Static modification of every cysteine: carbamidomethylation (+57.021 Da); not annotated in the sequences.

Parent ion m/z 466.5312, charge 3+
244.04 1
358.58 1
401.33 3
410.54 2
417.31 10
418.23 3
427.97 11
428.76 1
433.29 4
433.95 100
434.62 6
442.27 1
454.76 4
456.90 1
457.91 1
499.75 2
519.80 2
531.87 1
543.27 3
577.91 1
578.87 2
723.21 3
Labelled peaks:
- parent-H3PO4+++, 433.95
Best candidate: S[+79.9663]PAEPKS[+79.9663]PAEPK [0.90]
Molecular formula: C54H90N14O25P2
Error: +2.9 ppm
Share of listed intensity explained: 61%
Order not shown by the fragments: S1-K12

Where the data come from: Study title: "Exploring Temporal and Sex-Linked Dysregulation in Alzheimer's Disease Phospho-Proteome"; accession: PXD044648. The sample was prepared from Mus musculus. Conditions of this sample: material: hippocampus; time: 9 months of age; extract: TiO2-enriched phosphopeptides. The digest was prepared with trypsin. The spectra come from LTQ Orbitrap Elite, and fragmentation was by CID. Low-resolution MS/MS; allow 0.5 m/z on fragment masses.